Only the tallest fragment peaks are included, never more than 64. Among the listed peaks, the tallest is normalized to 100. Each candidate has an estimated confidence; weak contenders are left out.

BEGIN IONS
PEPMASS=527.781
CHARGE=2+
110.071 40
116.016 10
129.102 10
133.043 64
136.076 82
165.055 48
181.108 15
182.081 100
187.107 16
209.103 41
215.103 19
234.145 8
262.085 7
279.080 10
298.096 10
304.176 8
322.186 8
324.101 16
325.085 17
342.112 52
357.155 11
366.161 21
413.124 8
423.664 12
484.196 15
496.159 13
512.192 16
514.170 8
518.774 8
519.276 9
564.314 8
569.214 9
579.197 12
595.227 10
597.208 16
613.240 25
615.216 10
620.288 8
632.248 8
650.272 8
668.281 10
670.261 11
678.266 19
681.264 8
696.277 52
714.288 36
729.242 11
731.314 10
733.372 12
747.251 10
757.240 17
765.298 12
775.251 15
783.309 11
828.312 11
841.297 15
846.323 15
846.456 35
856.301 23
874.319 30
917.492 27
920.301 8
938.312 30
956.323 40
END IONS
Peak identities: 110.071 -> imm H; 129.102 -> y1-H2O; 181.108 -> a2; 209.103 -> b2; 234.145 -> y2; 304.176 -> b3-H2O; 322.186 -> b3; 518.774 -> parent-H2O++; 519.276 -> parent-H2O++ 13C; 564.314 -> b5; 620.288 -> y5; 733.372 -> y6; 846.456 -> y7; 917.492 -> y8
Peptide call: HALLEEQSK [0.99]
Modified residues: none
Matched intensity: 18%
Backbone bonds with an ion: 6 of 8
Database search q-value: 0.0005
Protein: Alpha-actinin-4 (ACTN4, O43707)
Protein positions: 635-643
Species: Homo sapiens
Observed mass: 1053.547 Da
Cleavage: one end was not made by the enzyme

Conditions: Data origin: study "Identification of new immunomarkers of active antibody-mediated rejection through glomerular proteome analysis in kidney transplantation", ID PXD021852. organism=Homo sapiens. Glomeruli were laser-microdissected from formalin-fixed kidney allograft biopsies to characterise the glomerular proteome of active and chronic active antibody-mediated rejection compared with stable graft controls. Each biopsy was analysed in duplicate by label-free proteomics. Recorded for this sample: material: laser-microdissected glomeruli from FFPE kidney allograft biopsy. The protease here was trypsin. Spectra were acquired on Orbitrap Fusion Lumos.